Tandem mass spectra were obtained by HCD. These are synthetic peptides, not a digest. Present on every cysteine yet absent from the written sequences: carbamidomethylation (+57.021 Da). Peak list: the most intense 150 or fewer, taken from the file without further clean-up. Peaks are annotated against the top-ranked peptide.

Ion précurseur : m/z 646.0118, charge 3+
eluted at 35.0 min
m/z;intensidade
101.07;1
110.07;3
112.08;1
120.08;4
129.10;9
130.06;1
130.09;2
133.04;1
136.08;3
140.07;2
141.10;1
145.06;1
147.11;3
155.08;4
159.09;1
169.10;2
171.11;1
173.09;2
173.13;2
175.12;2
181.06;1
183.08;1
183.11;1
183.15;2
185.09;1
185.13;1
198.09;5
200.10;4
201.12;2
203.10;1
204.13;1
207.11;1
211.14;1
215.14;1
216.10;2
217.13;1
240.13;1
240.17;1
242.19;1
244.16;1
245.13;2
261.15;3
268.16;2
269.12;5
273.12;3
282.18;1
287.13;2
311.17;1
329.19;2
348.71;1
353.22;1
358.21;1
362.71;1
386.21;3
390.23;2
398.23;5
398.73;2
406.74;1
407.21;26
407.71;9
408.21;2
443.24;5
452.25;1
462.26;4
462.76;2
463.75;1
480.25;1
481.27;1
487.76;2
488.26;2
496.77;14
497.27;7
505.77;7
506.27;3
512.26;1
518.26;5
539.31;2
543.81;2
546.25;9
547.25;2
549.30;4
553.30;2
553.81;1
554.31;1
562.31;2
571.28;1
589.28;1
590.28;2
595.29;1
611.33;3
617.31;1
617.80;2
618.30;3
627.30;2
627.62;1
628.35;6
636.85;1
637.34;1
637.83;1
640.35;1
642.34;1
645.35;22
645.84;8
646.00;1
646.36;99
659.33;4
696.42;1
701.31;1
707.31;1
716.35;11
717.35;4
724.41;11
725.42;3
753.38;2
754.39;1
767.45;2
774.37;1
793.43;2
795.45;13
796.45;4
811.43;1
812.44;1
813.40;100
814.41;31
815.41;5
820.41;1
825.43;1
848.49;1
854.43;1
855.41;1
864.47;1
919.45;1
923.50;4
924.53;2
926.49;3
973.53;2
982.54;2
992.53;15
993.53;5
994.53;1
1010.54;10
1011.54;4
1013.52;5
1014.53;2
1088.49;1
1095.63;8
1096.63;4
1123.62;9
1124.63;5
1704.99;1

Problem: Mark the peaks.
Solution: 175.12: y1+; 329.19: y3+; 546.25: y5+; 659.33: y6+; 716.35: y7+; 813.40: y8+; 407.21: y8++; 926.49: y9+; 463.75: y9++; 1013.52: y10+; 571.28: y11++; 145.06: b2+; 216.10: b3+; 287.13: b4+; 443.24: b5+; 611.33: b7+; 724.41: b8+; 362.71: b8++; 795.45: b9+; 398.23: b9++; 923.50: b10+; 462.26: b10++; 1010.54: b11+; 505.77: b11++; 1123.62: b12+; 562.31: b12++; 198.09: b3-H2O+; 269.12: b4-H2O+; 992.53: b11-H2O+; 496.77: b11-H2O++; 553.30: b12-H2O++; 696.42: a8+; 982.54: a11+; 1095.63: a12+; 141.10: internal PA-CO; 155.08: internal PG; 169.10: internal PA; 171.11: internal GI; 173.13: internal SL-CO; 183.11: internal SL-H2O; 183.15: internal LP-CO; 185.13: internal AL; 200.10: internal AQ; 201.12: internal SL; 211.14: internal LP; 282.18: internal PAL; 353.22: internal PALA; 481.27: internal PALAQ; 101.07: imm Q; 133.04: imm C(cam); 398.73: b9++ isotope; 407.71: y8++ isotope; 408.21: y8++ 2nd isotope; 462.76: b10++ isotope; 497.27: b11-H2O++ isotope; 506.27: b11++ isotope; 547.25: y5+ isotope; 717.35: y7+ isotope; 725.42: b8+ isotope; 814.41: y8+ isotope; 815.41: y8+ 2nd isotope; 993.53: b11-H2O+ isotope; 994.53: b11-H2O+ 2nd isotope; 1011.54: b11+ isotope; 1014.53: y10+ isotope; 1096.63: a12+ isotope; 1124.63: b12+ isotope

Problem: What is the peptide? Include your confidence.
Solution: GSAARPALAQSLPGIGCGPR (secure)

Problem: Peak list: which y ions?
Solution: y1, y3, y5, y6, y7, y8, y9, y10 and y11.

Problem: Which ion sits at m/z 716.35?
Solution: Assignment for m/z 716.35: y7+, i.e. the last 7 residues (GIGCGPR), charge 1+.

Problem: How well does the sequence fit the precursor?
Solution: By calculation the m/z is 646.0109, which means an error of +1.4 ppm.

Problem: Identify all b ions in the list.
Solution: b2, b3, b4, b5, b7, b8, b9, b10, b11 and b12.